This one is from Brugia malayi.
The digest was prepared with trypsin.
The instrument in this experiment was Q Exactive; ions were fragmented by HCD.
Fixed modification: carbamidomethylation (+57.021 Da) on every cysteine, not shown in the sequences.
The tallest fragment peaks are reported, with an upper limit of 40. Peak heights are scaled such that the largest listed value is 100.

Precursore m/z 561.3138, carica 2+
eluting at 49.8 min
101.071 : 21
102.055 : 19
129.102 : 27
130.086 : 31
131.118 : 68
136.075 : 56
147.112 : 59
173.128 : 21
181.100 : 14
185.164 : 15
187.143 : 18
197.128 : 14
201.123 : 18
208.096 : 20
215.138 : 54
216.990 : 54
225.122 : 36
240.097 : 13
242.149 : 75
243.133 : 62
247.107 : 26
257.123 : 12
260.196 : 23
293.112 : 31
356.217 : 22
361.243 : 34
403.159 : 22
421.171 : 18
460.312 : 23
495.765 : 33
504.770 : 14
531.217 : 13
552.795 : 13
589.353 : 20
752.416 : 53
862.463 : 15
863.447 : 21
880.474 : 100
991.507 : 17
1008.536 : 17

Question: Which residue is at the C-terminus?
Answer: Lysine, written K.

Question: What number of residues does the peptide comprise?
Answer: 9 residues.

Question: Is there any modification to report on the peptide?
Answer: No, none.

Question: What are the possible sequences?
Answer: {"IQQYEVTIK": 0.99}

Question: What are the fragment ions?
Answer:
880.47  y7
242.15  b2
147.11  y1
136.08  imm. Y
215.14  int(TI)
752.42  y6
225.12  b2-17
361.24  y3
495.77  y8-18^2
293.11  int(YE)
130.09  y1-17
129.10  y1-18
260.20  y2
460.31  y4
403.16  int(QYE-18)
173.13  int(VT-28)
863.45  y7-17
101.07  imm. Q
589.35  y5
102.06  imm. E
187.14  int(TI-28)
201.12  int(VT)
421.17  int(QYE)
991.51  y8-17
1008.54  y8
862.46  y7-18
504.77  y8^2
197.13  int(TI-18)
552.80  precursor-17^2
257.12  int(QQ)

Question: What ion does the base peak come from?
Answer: For m/z 880.474, the assignment is y7: the last 7 residues (QYEVTIK), charge 1+.

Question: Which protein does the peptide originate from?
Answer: Major antigen (Bma-lfi-1.2, A0A4E9EQ38), residues 1312 to 1320.